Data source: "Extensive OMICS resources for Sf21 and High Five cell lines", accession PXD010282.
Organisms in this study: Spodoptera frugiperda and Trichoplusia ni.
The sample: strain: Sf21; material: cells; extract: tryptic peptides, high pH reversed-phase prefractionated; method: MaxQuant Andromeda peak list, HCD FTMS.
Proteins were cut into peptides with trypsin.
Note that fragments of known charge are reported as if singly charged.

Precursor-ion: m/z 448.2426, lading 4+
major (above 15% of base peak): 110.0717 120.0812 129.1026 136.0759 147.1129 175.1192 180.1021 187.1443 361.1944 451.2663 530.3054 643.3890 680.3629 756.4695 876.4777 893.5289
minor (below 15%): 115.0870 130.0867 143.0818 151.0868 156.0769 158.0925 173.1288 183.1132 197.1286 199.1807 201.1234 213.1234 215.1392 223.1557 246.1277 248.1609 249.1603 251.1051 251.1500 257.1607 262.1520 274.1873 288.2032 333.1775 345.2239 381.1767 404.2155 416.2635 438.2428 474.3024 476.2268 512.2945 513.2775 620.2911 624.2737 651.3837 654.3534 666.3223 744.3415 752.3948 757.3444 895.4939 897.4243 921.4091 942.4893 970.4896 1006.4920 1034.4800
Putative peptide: LM[+15.9949]QNHTGVHLLNAAVR
P(correct): 99%
Close rivals: nothing close
Mods: oxidation on M2 | Calculated mass: 1788.9417 Da | Precursor mass error: -0.2 ppm | Backbone bonds with an ion: 8 of 15 | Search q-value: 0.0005 | Neutral mass: 1788.941 Da | Order taken from the database: L1-V8
Ion assignments:
110.0717	immonium H
175.1192	y1
530.3054	y5
643.3890	y6
361.1944	a3
893.5289	y8
756.4695	y7
197.1286	b2-CH4SO
416.2635	y4
1034.4800	b9
345.2239	y3
1006.4920	a9
158.0925	y1-NH3
897.4243	b8
274.1873	y2
970.4896	b9-CH4SO
257.1607	y2-NH3
513.2775	y5-NH3